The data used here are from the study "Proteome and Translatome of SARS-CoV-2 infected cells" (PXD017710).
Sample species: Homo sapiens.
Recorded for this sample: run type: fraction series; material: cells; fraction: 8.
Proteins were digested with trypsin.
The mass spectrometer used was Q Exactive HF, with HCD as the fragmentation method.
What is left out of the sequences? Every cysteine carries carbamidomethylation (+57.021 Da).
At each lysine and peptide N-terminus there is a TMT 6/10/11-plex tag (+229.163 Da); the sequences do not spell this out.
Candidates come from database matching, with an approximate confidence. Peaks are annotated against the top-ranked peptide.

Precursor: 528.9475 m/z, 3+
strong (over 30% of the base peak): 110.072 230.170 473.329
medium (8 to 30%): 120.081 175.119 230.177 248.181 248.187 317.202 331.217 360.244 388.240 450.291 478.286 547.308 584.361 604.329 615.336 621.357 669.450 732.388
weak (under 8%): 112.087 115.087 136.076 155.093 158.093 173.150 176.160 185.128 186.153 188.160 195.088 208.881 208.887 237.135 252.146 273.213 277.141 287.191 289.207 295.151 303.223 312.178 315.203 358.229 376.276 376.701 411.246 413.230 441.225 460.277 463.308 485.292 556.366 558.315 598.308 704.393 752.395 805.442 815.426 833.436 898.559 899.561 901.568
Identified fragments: y1 +R (175.12), y2 +H (312.18), y3 +V (411.25), y4 +F (558.32), y5 +G (615.34), y6 +H (752.40), y6^2 (376.70), b1 +T (331.22), b2 +F (478.29), b3 +S[-18.0106] (547.31), b4 +G (604.33), b5 +Q (732.39), b6 +T (833.44), y1-17 (158.09), y2-17 (295.15), y5-17 (598.31), b2-18 (460.28), b6-18 (815.43), a1 (303.22), a2 (450.29), a5 (704.39), a6 (805.44), internal HG (195.09), internal VH (237.14), internal HGFV (441.23), immonium H (110.07), immonium R-17 (112.09), immonium F (120.08), tag ion (230.17)
Sequences that fit:
1. TFS[-18.0106]GQTHGFVHR | 90%
Mods: dehydration on S3; Theoretical neutral mass: 1583.8160 Da; Share of listed intensity explained: 60%; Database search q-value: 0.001; Source protein: Carboxymethylenebutenolidase homolog (CMBL, Q96DG6); Species: Homo sapiens; Neutral mass: 1583.821 Da; Residues the ladder does not order: none